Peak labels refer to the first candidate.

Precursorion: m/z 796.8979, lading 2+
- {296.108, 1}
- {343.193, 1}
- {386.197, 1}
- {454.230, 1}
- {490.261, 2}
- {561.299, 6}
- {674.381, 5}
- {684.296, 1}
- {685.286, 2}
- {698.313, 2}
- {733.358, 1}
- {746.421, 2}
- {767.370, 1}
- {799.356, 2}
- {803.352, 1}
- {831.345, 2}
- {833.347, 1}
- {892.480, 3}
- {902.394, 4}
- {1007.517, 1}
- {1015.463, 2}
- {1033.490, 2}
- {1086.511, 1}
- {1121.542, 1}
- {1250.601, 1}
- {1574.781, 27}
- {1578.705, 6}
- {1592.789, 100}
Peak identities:
  343.19 b2
  386.20 y3-NH3
  454.23 b3-NH3
  490.26 y4
  561.30 y5
  674.38 y6
  831.35 b6-NH3
  892.48 y8
  902.39 b7-NH3
  1007.52 y9
  1015.46 b8-NH3
  1086.51 b9-NH3
  1250.60 y11
  1592.79 precursor
Sequence: QK[hydroxyisobutyryl]QDDFALASQQK
Estimated confidence: 90%
Modified residues: hydroxyisobutyrylation on K2
Mass error: -1.9 ppm
Share of listed intensity explained: 73%
Bonds covered: 6 of 12
Source protein: 3-ketoacyl-CoA thiolase A, peroxisomal (Acaa1a, Q921H8)
Location: 197-209
Neutral mass: 1591.781 Da
Stretches of unproven order: Q1-K2, Q3-D4, F6-A7, S10-K13

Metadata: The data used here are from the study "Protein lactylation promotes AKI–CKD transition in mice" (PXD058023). The sample material stems from Mus musculus. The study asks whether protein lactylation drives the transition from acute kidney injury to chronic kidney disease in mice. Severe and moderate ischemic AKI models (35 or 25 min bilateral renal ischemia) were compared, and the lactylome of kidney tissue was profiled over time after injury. Protease: trypsin. Which instrument? timsTOF Pro. Where isotope peaks gave a fragment's charge, it was converted to its singly charged m/z.